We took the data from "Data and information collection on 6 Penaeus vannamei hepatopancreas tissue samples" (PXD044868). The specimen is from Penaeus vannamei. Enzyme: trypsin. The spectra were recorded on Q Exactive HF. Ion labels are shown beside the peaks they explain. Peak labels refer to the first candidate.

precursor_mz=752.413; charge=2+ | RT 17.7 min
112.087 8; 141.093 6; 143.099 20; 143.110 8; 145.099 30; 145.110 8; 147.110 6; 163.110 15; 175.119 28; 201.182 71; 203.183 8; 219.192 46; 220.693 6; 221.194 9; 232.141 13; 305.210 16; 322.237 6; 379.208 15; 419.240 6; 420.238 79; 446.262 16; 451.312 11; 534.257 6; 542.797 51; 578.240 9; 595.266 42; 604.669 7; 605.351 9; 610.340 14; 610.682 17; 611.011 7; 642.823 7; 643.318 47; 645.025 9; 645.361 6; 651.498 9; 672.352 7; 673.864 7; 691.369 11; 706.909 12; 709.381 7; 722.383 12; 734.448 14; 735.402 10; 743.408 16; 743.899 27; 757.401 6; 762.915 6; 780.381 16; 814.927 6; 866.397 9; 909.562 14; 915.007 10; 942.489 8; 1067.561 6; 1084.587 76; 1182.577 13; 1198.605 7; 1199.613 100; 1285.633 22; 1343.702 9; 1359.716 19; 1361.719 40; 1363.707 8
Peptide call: not identified